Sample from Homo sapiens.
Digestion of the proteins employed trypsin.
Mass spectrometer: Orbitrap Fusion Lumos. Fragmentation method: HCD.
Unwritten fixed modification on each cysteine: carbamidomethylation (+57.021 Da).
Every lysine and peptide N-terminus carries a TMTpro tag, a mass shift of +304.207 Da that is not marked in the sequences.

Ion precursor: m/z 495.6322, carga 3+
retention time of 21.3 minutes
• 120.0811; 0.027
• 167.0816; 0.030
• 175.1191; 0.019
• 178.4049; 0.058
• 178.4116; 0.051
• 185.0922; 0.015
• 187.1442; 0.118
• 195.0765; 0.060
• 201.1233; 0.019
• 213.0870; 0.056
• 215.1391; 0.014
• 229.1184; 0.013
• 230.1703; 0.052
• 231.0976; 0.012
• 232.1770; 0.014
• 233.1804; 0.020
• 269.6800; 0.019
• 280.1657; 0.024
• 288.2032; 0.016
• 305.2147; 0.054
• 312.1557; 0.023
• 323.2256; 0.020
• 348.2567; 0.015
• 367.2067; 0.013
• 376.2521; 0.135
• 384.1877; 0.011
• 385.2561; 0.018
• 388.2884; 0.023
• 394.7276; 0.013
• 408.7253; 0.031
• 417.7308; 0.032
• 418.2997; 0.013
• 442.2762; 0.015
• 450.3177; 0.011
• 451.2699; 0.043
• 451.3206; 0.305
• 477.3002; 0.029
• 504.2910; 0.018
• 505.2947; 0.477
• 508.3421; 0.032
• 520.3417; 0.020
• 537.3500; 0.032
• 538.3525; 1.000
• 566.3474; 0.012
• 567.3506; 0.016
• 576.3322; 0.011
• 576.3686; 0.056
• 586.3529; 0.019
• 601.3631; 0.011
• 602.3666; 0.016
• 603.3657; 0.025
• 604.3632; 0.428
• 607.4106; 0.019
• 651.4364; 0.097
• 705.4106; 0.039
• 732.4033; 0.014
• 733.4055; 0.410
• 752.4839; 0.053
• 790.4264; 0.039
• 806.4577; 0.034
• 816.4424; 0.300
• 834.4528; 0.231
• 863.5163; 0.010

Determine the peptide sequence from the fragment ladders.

From precursor m/z 495.6322 and charge 3+, the neutral mass comes to 1483.875 Da.

y ladder as read from the C-terminus, with water plus a proton (19.018) as the base:
y1 451.3206: +432.3028 = K(+304.21)
y2 538.3525: +87.0319 = S
y3 651.4364: +113.0839 = L/I
y4 752.4839: +101.0475 = T
From the last y ion up to MH+: 732.40 = a gap that this step does not resolve

We read the b series from the N-terminus, starting from a proton (1.007):
b1 376.2521: +375.2448 = A with the terminal +304.21
b2 505.2947: +129.0426 = E
b3 604.3632: +99.0685 = V
b4 733.4055: +129.0423 = E
b5 834.4528: +101.0473 = T
Taking water and the last b ion from MH+ leaves 632.42 = a gap that this step does not resolve

Matched to AEVETISK, 1483.874 Da calc. Note that the steps do not separate L from I.

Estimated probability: 0.99
What each peak is: y1 (451.32), y2 (538.35), y2^2 (269.68), y3 (651.44), y4 (752.48), b1 (376.25), b2 (505.29), b3 (604.36), b4 (733.41), b5 (834.45), y2-18 (520.34), y5-18 (863.52), b3-18 (586.35), b5-18 (816.44), a1 (348.26), a2 (477.30), a3 (576.37), a4 (705.41), a5 (806.46), internal-TI-28 (187.14), internal-IS (201.12), internal-ET-18 (213.09), internal-TI (215.14), internal-EV (229.12), internal-ET (231.10), cleaved tag (305.21)